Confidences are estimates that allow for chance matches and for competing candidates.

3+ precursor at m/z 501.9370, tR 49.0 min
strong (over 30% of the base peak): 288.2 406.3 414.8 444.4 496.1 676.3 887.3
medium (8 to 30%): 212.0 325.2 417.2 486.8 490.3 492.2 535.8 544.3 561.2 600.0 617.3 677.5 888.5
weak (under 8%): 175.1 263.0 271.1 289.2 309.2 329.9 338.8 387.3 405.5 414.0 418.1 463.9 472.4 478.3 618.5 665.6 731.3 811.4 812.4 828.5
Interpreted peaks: y1 175.1, y2 288.2, y3 417.2, y5 617.3, y5++ 309.2, y6 731.3, y7 828.5, y7++ 414.8, y8++ 472.4, b3 561.2, b4 676.3, b5++ 387.3, b6 887.3, b6++ 444.4, b8++ 544.3, y2-NH3 271.1, y7-NH3 811.4, b9-H2O++ 600.0, b7-H2O++ or b7-NH3++ 492.2, precursor-H2O+++ 496.1, y3 iso1 418.1, y5 iso1 618.5, y7-NH3 iso1 812.4, b6 iso1 888.5
Match: (tmt)-PSFDPNLSELR
Assignment confidence: 0.99
Mods: a TMT 6/10/11-plex tag on the N-terminus | Elemental formula: C64[13C]4H107N16[15N]O21 | Monoisotopic mass: 1502.7932 Da | Mass error: -2.7 ppm | Share of listed intensity explained: 72% | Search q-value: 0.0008 | Measured neutral mass: 1502.789 Da

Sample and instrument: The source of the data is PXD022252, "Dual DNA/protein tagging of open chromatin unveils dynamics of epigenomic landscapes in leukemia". Sample organism: Homo sapiens. The study introduces iDAPT, a combined transposase/peroxidase method that tags DNA and proteins at accessible chromatin, and uses iDAPT-MS to identify proteins bound to open chromatin. It was applied to human leukemia cell lines, including granulocytic differentiation of acute promyelocytic leukemia cells. Conditions are multiplexed by TMT labelling within each run. Sample conditions: material: nuclear lysate; extract: streptavidin enrichment of biotin-tagged chromatin proteins. Enzyme: trypsin. Instrument: LTQ Orbitrap (fragmentation by CID). Fragment masses are of low resolution, good to about 0.5 m/z.